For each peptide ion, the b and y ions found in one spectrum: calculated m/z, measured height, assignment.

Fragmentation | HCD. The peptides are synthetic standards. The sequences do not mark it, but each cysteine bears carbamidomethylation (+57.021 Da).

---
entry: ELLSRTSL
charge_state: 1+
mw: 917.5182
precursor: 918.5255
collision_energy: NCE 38
productMz: [132.102, 219.134, 243.134, 320.182, 356.218, 443.250, 476.283, 563.315, 599.351, 676.399, 700.399, 787.431, 789.483]
relInt: [3, 9, 100, 7, 15, 6, 9, 10, 34, 19, 8, 33, 27]
assignment: ["y1", "y2", "b2", "y3", "b3", "b4", "y4", "y5", "b5", "y6", "b6", "b7", "y7"]

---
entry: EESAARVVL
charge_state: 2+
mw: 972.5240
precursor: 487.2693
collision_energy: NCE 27
productMz: [132.102, 231.170, 259.092, 314.711, 322.654, 346.124, 358.227, 372.188, 421.722, 486.340, 557.377, 628.414, 644.300, 715.446, 743.368, 842.437, 844.489]
relInt: [58, 13, 21, 1, 1, 2, 4, 4, 2, 14, 48, 27, 4, 100, 11, 8, 3]
assignment: ["y1", "y2", "b2", "y6^2+", "b6^2+", "b3", "y7^2+", "b7^2+", "b8^2+", "y4", "y5", "y6", "b6", "y7", "b7", "b8", "y8"]

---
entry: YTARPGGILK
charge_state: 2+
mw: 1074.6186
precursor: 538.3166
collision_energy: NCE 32
productMz: [147.113, 260.197, 265.118, 352.180, 373.281, 406.261, 408.722, 456.785, 465.264, 492.257, 584.377, 646.331, 703.352, 740.478, 811.515, 816.436, 912.562, 929.520]
relInt: [63, 34, 7, 4, 1, 2, 8, 10, 2, 16, 14, 2, 39, 3, 23, 100, 18, 51]
assignment: ["y1", "y2", "b2", "b7^2+", "y3", "y8^2+", "b8^2+", "y9^2+", "b9^2+", "b4", "y6", "b6", "b7", "y7", "y8", "b8", "y9", "b9"]

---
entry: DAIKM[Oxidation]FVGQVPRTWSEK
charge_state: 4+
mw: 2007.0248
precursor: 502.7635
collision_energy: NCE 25
productMz: [147.113, 187.071, 300.155, 361.681, 411.215, 428.250, 429.567, 452.238, 487.262, 501.772, 565.801, 570.299, 575.286, 594.312, 607.994, 631.673, 643.846, 717.380, 722.354, 790.898, 903.468]
relInt: [2, 7, 2, 3, 4, 1, 2, 5, 2, 6, 4, 12, 4, 100, 33, 2, 9, 4, 15, 2, 1]
assignment: ["y1", "b2", "b3", "b6^2+", "b7^2+", "b4", "y11^3+", "y7^2+", "b13^3+", "y8^2+", "y9^2+", "y14^3+", "b5", "y10^2+", "y15^3+", "y16^3+", "y11^2+", "y12^2+", "b6", "y13^2+", "y7"]

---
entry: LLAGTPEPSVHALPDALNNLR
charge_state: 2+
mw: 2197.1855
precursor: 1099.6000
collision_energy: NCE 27
productMz: [227.175, 456.282, 682.377, 700.410, 758.915, 871.963, 912.490, 922.487, 950.997, 986.516, 1025.574, 1096.611, 1102.589, 1173.626, 1233.670, 1286.710, 1498.790, 1516.823, 1742.918]
relInt: [11, 15, 11, 42, 47, 100, 69, 19, 10, 29, 19, 25, 12, 23, 41, 36, 15, 47, 27]
assignment: ["b2", "b5", "b7", "y6", "y14^2+", "y16^2+", "y8", "y17^2+", "y18^2+", "y19^2+", "y9", "y10", "b11", "b12", "y11", "b13", "b15", "y14", "y16"]